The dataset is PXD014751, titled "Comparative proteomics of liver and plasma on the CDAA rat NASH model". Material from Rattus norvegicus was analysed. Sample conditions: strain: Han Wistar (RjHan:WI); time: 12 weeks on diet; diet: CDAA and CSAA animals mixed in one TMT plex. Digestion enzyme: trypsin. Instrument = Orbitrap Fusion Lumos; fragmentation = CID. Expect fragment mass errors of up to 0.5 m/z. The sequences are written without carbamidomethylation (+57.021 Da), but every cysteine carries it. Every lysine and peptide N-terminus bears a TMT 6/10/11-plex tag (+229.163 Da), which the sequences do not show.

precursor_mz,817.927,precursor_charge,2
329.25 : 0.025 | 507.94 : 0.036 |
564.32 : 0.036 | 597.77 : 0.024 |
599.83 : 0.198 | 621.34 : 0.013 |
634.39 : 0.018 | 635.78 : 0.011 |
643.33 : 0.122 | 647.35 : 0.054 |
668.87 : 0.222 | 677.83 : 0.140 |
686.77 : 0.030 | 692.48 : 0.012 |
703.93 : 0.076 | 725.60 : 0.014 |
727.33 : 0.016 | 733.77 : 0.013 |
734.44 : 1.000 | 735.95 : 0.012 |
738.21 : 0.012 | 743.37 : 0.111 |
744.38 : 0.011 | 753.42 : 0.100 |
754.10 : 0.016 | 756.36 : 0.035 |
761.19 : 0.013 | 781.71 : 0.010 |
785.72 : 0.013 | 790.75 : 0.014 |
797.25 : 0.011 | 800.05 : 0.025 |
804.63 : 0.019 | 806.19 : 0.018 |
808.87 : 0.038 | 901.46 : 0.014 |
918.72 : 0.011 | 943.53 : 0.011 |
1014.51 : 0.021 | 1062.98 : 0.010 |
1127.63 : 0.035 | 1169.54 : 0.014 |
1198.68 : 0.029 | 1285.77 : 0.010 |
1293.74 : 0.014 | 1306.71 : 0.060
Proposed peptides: {"VPSTEAEALASSLM": "fairly confident"}
Modified residues: only the fixed ones | Elemental formula: C67[13C]4H120N15[15N]O25S | Calculated monoisotopic mass: 1633.8436 Da | Matched intensity: 13% | Bonds covered: 6 of 13 | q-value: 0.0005 | Taxon: Rattus norvegicus | Precursor neutral mass: 1633.839 Da | Peptide ends: one end was not made by the enzyme | Order not fixed by the main ion series: P2-E5, A6-E7, S11-M14
Labelled peaks:
329.25 → b1
621.34 → y6
743.37 → b5
744.38 → b5 isotope
808.87 → precursor-18^2+
943.53 → b7
1014.51 → b8
1127.63 → b9
1198.68 → b10
1306.71 → y13